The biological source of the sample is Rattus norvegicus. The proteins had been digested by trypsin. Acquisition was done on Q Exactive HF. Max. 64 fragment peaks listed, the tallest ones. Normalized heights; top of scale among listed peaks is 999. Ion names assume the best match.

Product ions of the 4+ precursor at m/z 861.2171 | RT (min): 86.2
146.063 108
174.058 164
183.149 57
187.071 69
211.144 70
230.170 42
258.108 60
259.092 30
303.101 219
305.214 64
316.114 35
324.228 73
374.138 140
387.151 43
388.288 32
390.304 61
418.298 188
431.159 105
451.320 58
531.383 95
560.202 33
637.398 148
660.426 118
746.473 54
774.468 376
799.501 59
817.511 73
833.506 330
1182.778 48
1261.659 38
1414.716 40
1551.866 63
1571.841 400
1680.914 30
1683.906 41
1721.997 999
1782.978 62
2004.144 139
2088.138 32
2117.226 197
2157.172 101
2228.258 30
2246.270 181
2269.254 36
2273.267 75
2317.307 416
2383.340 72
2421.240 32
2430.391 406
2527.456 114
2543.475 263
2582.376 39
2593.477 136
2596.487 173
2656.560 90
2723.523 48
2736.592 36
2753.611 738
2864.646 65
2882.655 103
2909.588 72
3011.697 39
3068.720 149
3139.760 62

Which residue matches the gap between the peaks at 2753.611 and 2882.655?
The gap is 129.044, which matches glutamate (E), residue mass 129.043.

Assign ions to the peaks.
y1 at 451.320; y2 at 637.398; y7 at 1261.659; y10 at 1571.841; y11 at 2004.144; y12 at 2117.226; y13 at 2246.270; y14 at 2317.307; y15 at 2430.391; y16 at 2543.475; y17 at 2656.560; y18 at 2753.611; y19 at 2882.655; y20 at 3011.697; y21 at 3068.720; y22 at 3139.760; b1 at 174.058; b2 at 303.101; b3 at 374.138; b4 at 431.159; b5 at 560.202; y13-H2O at 2228.258; y18-NH3 at 2736.592; y19-H2O at 2864.646; a1 at 146.063; int. PL-CO at 183.149; int. GE at 187.071; int. PL at 211.144; int. EAG at 258.108; int. EE at 259.092; int. GEE at 316.114; int. PLL at 324.228; int. EAGE at 387.151; int. AELK[TMTpro] at 746.473; tag ion at 305.214

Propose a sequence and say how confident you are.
{"[Acetyl]-MEAGEEPLLLAELK[TMTpro]PGRPHQFDWK[TMTpro]": "confident"}

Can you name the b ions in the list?
b1, b2, b3, b4 and b5.